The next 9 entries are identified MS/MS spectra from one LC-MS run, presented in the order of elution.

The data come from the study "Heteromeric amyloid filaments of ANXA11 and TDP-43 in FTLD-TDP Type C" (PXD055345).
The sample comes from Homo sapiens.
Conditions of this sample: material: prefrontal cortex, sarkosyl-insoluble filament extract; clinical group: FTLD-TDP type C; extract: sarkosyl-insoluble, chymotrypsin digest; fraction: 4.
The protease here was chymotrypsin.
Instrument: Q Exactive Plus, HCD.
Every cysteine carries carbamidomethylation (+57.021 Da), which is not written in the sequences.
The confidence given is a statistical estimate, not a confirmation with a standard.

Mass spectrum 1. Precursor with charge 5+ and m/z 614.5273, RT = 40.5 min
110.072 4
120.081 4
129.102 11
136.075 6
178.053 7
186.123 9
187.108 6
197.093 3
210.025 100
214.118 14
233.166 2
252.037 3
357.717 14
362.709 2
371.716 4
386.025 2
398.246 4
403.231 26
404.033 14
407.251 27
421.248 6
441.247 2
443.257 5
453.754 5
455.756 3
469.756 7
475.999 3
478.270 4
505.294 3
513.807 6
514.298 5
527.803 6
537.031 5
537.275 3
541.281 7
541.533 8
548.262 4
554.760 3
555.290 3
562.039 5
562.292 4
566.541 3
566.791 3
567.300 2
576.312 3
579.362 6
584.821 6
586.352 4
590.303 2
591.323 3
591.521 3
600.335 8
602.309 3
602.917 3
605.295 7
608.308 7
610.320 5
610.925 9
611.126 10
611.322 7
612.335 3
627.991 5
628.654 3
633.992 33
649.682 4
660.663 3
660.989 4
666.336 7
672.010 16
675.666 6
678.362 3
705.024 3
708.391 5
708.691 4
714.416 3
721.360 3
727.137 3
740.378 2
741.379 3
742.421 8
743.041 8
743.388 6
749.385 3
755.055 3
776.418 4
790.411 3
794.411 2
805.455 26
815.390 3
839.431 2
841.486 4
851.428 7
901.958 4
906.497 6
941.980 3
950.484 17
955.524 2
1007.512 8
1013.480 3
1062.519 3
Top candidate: DVRKGSVVNVNPTNTRAHSETPEIRKY picked at isotope +1
Est. probability: 99%
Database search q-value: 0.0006 | Protein: Misshapen-like kinase 1 (MINK1, Q8N4C8) | Residues the ladder does not order: V2-V7, T15-S19, I24-Y27
Peak annotations: y16^3+ (633.992), y6^2+ (403.231), y6 (805.455), y16^2+ (950.484), y17^3+ (672.010), parent-NH3^5+ isotope (611.126), parent-NH3^5+ (610.925), y17^2+ (1007.512), b7 (742.421), y19^3+ (743.041), b9-NH3^2+ (469.756), parent-NH3^5+ 2nd isotope (611.322), y14^2+ (851.428), b8^2+ (421.248), y7 (906.497), a2 (187.108), imm(Y) (136.075), b11^2+ (584.821), b10^2+ (527.803), y4 (579.362), y7^2+ (453.754), y5 (708.391), b8 (841.486), b9^2+ (478.270), b7^2+ (371.716), imm(H) (110.072), y15^2+ (901.958), y16-NH3^2+ (941.980), y18^3+ (705.024), b11-NH3^2+ (576.312), b19^3+ (678.362), b20^3+ (721.360), y26^5+ (591.323), b2-H2O (197.093), y26^5+ isotope (591.521), b21^3+ (755.055), b9 (955.524), y13^2+ (794.411), b7-H2O^2+ (362.709)

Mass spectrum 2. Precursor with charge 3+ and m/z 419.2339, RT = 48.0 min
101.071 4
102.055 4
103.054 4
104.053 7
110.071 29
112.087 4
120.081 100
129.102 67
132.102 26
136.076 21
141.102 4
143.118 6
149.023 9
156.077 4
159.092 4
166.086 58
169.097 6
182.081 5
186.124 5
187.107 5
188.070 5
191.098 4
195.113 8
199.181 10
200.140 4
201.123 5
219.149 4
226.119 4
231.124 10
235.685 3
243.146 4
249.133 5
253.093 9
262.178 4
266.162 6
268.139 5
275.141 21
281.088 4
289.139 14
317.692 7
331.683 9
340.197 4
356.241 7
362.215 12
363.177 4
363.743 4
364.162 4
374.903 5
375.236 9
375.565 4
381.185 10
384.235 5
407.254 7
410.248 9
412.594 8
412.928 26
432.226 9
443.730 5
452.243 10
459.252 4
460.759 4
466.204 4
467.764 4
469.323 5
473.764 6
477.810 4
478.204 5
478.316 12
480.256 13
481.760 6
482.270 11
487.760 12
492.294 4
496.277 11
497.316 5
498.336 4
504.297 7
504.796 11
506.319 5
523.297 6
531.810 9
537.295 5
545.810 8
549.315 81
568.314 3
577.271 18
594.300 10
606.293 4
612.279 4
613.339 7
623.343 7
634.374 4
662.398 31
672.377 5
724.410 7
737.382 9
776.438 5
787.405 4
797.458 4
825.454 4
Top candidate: KHDVNLGRAVF
Est. probability: 99%
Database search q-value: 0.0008 | Protein: Pre-mRNA-processing-splicing factor 8 (PRPF8, Q6P2Q9) | Termini: one end was not made by the enzyme | Residues the ladder does not order: K1-H2
Peak annotations: imm(F) (120.081), y5 (549.315), y1 (166.086), y6 (662.398), imm(H) (110.071), b5-NH3 (577.271), b5-NH3^2+ (289.139), b4 (480.256), b9-NH3^2+ (487.760), b9^2+ (496.277), b3 (381.185), b5 (594.300), b8-NH3^2+ (452.243), int(HD) (253.093), b10^2+ (545.810), b2 (266.162), b10-NH3^2+ (537.295), y7 (776.438), int(GRAV) (384.235), b2-NH3 (249.133), b8^2+ (460.759), b3-H2O (363.177), b3-NH3 (364.162), imm(R-NH3) (112.087), y4 (492.294), int(HDVN) (466.204), b3^2+ (191.098)

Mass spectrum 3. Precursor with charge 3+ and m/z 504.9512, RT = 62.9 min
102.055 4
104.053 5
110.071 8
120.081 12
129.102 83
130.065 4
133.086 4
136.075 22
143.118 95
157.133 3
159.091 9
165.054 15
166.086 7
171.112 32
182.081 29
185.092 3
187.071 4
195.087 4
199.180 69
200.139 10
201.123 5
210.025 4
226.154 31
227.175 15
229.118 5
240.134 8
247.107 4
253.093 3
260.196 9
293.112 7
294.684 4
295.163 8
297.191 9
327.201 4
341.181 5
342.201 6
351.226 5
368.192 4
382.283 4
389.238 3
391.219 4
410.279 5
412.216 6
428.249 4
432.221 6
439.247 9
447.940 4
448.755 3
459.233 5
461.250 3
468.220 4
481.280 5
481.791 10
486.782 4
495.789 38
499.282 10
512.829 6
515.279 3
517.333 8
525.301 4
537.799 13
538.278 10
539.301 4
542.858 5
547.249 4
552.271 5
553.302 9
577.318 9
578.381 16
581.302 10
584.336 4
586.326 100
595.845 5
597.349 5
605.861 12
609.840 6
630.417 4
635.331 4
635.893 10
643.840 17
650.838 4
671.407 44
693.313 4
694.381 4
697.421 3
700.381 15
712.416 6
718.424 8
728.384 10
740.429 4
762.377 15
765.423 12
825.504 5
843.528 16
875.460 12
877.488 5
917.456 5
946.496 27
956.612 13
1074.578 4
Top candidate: IIDPKAISKDHLY
Est. probability: 99%
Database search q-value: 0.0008 | Protein: Cytoplasmic dynein 1 heavy chain 1 (DYNC1H1, Q14204) | Termini: one end was not made by the enzyme | Residues the ladder does not order: S8-K9
Peak annotations: y10^2+ (586.326), a2 (199.180), y1 (182.081), y8 (946.496), imm(Y) (136.075), y11^2+ (643.840), y12^2+ (700.381), b2 (227.175), y6 (762.377), y9^2+ (537.799), y7 (875.460), y10-H2O^2+ (577.318), int(PKA) (297.191), y2 (295.163), imm(H) (110.071), b11^2+ (609.840), b3 (342.201), int(DPKA) (412.216), y3 (432.221), int(DPK) (341.181), y4 (547.249), y10^3+ (391.219), y11-NH3^2+ (635.331), int(SKDH) (468.220)

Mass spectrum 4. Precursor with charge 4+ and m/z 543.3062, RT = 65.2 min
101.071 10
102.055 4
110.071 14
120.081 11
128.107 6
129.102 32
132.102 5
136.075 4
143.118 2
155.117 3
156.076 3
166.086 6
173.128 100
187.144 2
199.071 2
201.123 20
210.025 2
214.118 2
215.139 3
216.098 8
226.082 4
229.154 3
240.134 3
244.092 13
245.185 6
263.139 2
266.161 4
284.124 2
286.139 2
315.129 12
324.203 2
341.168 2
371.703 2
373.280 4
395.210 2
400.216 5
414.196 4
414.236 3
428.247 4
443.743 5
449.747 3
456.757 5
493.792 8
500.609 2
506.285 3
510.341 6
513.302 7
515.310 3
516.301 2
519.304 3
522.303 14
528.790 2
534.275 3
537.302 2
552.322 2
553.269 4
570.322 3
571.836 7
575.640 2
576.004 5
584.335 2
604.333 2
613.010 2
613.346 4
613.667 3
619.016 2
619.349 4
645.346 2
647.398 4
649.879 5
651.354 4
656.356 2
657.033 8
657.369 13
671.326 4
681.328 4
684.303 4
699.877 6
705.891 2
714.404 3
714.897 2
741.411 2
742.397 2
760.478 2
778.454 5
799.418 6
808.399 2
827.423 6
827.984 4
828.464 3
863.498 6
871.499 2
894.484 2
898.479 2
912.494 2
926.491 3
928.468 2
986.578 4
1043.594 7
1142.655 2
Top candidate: TVNEAVKEGVVGPELHHKLL picked at isotope +1
Est. probability: 99%
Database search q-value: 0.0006 | Protein: Plectin (PLEC, Q15149) | Residues the ladder does not order: T1-V2, P13-E14
Peak annotations: a2 (173.128), b2 (201.123), imm(H) (110.071), y9^2+ (522.303), int(NE) (244.092), y18^3+ isotope (657.369), int(NEA) (315.129), y18^3+ (657.033), y8^2+ (493.792), int(NE-CO) (216.098), y9 (1043.594), y9-H2O^2+ (513.302), y10^2+ (571.836), y4 (510.341), y2 (245.185), y16^2+ (863.498), y14^2+ (778.454), y1 (132.102), y16^3+ (576.004), y12^2+ (649.879), imm(E) (102.055), y8 (986.578), y17^3+ isotope (619.349), y5 (647.398), int(HK) (266.161), int(EAVK) (428.247), y3 (373.280), int(VNEA) (414.196), y15^2+ (827.984), int(NE-H2O) (226.082), int(VKEG) (414.236), y13^2+ (714.404), y14^3+ (519.304), y17^3+ (619.016), b7 (742.397), y15^3+ (552.322), y7-H2O (871.499), b9 (928.468), y5^2+ (324.203), y10 (1142.655), int(LHHK) (516.301), b7^2+ (371.703), int(GPE) (284.124), y13-NH3^2+ (705.891), y6 (760.478), int(EGV) (286.139), int(VN) (214.118), y3^2+ (187.144)

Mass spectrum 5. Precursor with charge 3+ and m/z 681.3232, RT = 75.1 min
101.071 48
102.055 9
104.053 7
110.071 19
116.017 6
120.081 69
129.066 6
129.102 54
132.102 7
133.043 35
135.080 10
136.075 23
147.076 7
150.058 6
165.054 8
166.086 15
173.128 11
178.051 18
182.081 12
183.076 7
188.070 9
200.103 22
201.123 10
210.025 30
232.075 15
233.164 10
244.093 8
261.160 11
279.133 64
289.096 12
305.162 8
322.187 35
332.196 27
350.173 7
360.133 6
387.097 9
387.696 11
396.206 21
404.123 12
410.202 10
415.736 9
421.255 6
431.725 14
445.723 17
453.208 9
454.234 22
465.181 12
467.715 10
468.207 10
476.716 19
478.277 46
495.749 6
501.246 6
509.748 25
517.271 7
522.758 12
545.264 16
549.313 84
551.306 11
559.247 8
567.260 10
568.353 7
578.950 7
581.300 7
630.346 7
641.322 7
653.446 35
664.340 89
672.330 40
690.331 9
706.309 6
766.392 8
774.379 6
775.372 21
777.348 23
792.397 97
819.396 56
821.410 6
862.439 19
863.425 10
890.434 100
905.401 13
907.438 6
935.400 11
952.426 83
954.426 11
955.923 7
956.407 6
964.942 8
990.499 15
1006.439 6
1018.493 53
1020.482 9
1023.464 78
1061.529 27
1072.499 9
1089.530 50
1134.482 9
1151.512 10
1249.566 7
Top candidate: LSERADFAQACQDAGVRF picked at isotope +1
Est. probability: 99%
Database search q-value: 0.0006 | Protein: Pyruvate carboxylase, mitochondrial (PC, P11498) | Residues the ladder does not order: L1-S2, E3-D6
Peak annotations: b8 (890.434), y7 (792.397), y6 (664.340), y5 (549.313), y8 (952.426), y9 (1023.464), imm(F) (120.081), b7 (819.396), b9 (1018.493), b10 (1089.530), imm(Q) (101.071), y4 (478.277), b6 (672.330), y2 (322.187), imm(C(cam)) (133.043), a10 (1061.529), b9^2+ (509.748), int(AQ) (200.103), y7-NH3 (775.372), y8^2+ (476.716), a8 (862.439), b8^2+ (445.723), b10^2+ (545.264), a9 (990.499), int(AC) (232.075), y1 (166.086), int(CQ) (289.096), int(CQD) (404.123), y8-NH3 (935.400), a2 (173.128), y7-H2O^2+ (387.696), y8-H2O^2+ (467.715), y8-NH3^2+ (468.207), b2 (201.123), b7^2+ (410.202), y10 (1151.512), y10-H2O^2+ (567.260), b10-NH3 (1072.499), imm(E) (102.055), y2-NH3 (305.162), int(QD) (244.093), y17-NH3^2+ (955.923), b11 (1249.566), int(QAC) (360.133), int(AG) (129.066), y9-NH3 (1006.439), y7-H2O (774.379), y3 (421.255)

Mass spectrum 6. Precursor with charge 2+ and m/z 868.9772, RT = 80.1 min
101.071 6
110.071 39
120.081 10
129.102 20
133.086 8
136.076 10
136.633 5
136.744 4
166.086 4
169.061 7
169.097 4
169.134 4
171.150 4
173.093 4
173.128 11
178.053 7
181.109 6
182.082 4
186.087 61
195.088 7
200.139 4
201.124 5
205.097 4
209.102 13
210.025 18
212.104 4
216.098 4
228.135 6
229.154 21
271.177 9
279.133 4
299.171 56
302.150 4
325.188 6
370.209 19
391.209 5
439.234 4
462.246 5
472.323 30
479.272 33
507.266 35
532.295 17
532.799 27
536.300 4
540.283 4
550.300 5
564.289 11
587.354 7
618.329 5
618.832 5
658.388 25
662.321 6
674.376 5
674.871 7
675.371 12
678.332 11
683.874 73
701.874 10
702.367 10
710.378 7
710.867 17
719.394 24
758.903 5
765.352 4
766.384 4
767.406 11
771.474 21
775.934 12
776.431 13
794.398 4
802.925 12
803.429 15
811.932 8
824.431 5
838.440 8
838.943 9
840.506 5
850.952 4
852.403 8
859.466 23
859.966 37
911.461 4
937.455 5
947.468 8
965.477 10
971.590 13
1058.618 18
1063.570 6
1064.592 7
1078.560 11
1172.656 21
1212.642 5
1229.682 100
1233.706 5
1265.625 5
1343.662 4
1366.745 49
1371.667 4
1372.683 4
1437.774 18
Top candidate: ANIAHGNSSIIADRIAL picked at isotope +1
Est. probability: 99%
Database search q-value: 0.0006 | Protein: C-1-tetrahydrofolate synthase, cytoplasmic (MTHFD1, P11586) | Residues the ladder does not order: A1-N2
Peak annotations: y12 (1229.682), y13^2+ (683.874), b2 (186.087), b3 (299.171), y13 (1366.745), imm(H) (110.071), parent-NH3^2+ (859.966), b5 (507.266), a5 (479.272), y4 (472.323), y6 (658.388), y14^2+ (719.394), parent-H2O^2+ (859.466), y7 (771.474), y11 (1172.656), b4 (370.209), y14 (1437.774), y10 (1058.618), b14^2+ (710.867), b16^2+ isotope (803.429), y15^2+ isotope (776.431), int(AH) (209.102), y9 (971.590), b16^2+ (802.925), y15^2+ (775.934), y13-NH3^2+ (675.371), int(SI-CO) (173.128), b7 (678.332), b15^2+ (767.406), b6 (564.289), b11 (1078.560), b10 (965.477), a3 (271.177), b10-H2O (947.468), b9 (852.403), int(HG) (195.088), y5 (587.354), y13-H2O^2+ (674.871), b2-NH3 (169.061), y14-H2O^2+ (710.378), int(NI) (228.135), int(AH-CO) (181.109), b15-NH3^2+ (758.903), int(SI) (201.124), y12-NH3 (1212.642), y16-NH3^2+ (824.431), int(NI-CO) (200.139), b8 (765.352)

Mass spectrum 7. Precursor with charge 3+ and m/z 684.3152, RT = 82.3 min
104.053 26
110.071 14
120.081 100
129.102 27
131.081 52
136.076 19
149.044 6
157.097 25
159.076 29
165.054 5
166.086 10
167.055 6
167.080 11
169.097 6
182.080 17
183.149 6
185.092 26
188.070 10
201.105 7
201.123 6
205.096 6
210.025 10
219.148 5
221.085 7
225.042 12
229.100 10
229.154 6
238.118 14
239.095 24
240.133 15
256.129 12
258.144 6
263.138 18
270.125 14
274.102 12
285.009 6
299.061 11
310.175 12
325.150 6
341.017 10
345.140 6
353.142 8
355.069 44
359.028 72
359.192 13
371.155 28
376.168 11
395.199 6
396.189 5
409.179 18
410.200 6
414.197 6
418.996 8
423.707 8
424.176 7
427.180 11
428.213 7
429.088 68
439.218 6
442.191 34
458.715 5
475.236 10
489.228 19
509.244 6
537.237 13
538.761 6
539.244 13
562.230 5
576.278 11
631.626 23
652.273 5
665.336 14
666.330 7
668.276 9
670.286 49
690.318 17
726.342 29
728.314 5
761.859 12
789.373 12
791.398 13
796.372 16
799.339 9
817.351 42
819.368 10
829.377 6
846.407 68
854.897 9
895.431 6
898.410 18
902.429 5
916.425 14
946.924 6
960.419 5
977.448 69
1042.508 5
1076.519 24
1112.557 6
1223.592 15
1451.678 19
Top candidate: SAPSADAPMFVMGVNHEKY
Est. probability: 99%
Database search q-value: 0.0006 | Protein: Glyceraldehyde-3-phosphate dehydrogenase (GAPDH, P04406) | Termini: one end was not made by the enzyme | Residues the ladder does not order: S1-A2, P8-M9
Peak annotations: imm(F) (120.081), y8 (977.448), y7 (846.407), a2 (131.081), int(PSADA) (442.191), b2 (159.076), y12^2+ (726.342), int(PSAD) (371.155), int(GV-CO) (129.102), imm(M) (104.053), int(PS) (185.092), int(GV) (157.097), y9 (1076.519), y17^3+ (631.626), y12 (1451.678), y8^2+ (489.228), imm(Y) (136.076), y16^2+ (898.410), y1 (182.080), y5 (690.318), int(EK-H2O) (240.133), y10 (1223.592), imm(H) (110.071), b3-H2O (238.118), int(PSADAP) (539.244), y13^2+ (761.859), b3 (256.129), y2 (310.175), int(SAD) (274.102), int(PS-H2O) (167.080), int(PMF) (376.168), y4 (576.278), int(PMFV) (475.236), int(PM) (229.100), y14^2+ (819.368), y15^2+ (854.897), y7^2+ (423.707), int(PM-CO) (201.105), y6^2+ (395.199), int(NHEK) (509.244), b4-H2O (325.150), b5 (414.197), y3 (439.218), y7-NH3 (829.377), int(AP) (169.097), int(EK) (258.144), int(SADA) (345.140), y9^2+ (538.761), b5-H2O (396.189), y8-NH3 (960.419)

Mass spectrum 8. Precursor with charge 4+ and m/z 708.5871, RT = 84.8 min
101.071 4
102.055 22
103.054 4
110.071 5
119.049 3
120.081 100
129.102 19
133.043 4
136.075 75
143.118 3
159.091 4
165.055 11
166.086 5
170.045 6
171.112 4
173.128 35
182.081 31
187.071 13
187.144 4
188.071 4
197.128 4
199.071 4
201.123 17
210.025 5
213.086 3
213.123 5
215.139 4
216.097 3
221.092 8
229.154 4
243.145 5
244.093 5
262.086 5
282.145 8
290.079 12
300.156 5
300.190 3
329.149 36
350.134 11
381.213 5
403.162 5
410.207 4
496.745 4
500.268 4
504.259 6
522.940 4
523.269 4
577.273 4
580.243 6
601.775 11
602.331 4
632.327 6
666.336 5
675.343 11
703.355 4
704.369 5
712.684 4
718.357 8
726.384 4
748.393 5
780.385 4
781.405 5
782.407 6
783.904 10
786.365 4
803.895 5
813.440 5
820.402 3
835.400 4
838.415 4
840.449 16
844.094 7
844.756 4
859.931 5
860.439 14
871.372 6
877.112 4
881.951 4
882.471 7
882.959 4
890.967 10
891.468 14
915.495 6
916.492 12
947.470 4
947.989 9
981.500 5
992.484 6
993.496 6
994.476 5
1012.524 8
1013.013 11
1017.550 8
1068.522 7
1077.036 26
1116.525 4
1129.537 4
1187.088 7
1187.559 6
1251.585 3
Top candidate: NKTKPIWTRNPDDITNEEYGEFY picked at isotope +1
Est. probability: 98%
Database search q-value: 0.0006 | Protein: Heat shock protein HSP 90-alpha (HSP90AA1, P07900) | Residues the ladder does not order: N1-K2, T3-D12, Y19-G20
Peak annotations: imm(F) (120.081), imm(Y) (136.075), y2 (329.149), y1 (182.081), b18^2+ (1077.036), imm(E) (102.055), b14^2+ (840.449), b15^2+ isotope (891.468), int(GE) (187.071), int(EYG) (350.134), b17^3+ (675.343), b15^2+ (890.967), b13^2+ (783.904), b16^2+ (947.989), b18^3+ (718.357), int(YG) (221.092), b17^2+ (1012.524), b18-NH3^2+ (1068.522), b20^2+ (1187.088), b16^3+ (632.327), int(NE) (244.093), b2 (243.145), b12^2+ (726.384), b15-H2O^2+ (881.951), int(IT-CO) (187.144), b13^3+ (522.940), int(IT) (215.139), int(IT-H2O) (197.128), imm(W) (159.091), int(PD) (213.086), int(TN) (216.097), b21^2+ (1251.585)

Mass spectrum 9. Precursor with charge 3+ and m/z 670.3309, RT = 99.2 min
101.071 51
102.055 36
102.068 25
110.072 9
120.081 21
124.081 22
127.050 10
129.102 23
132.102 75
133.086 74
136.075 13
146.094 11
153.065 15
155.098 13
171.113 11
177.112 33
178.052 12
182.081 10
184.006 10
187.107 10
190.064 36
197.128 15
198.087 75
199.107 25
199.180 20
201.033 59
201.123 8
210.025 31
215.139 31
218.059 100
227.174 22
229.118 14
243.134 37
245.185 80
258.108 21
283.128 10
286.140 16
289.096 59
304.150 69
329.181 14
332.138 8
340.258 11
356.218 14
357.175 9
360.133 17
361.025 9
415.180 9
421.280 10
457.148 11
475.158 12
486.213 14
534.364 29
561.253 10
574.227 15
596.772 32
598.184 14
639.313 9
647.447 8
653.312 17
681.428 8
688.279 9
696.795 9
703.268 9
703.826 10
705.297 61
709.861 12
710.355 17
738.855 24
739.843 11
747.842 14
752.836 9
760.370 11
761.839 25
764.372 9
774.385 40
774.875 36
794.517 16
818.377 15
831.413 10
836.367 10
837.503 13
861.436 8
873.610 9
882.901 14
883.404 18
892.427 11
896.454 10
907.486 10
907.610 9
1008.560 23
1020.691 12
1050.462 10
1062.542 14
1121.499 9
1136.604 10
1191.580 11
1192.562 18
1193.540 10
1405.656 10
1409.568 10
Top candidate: GCAADVEAVQTGLDLLEIL with a sodium ion in place of a proton (+21.982 Da) (unlocalised)
Est. probability: 90%
Protein: 2',3'-cyclic-nucleotide 3'-phosphodiesterase (CNP, P09543)
Peak annotations: b2 (218.059), y2 (245.185), y1 (132.102), b3 (289.096), imm(Q) (101.071), imm(E) (102.055), a2 (190.064), y9 (1008.560), y2-H2O (227.174), int(AAD) (258.108), b4 (360.133), int(ADV) (286.140), b6 (574.227), int(VQT) (329.181), y3-H2O (356.218), b5 (475.158), b5-H2O (457.148), y10 (1136.604), b7 (703.268), int(AADV) (357.175), int(ADVE) (415.180), a4 (332.138)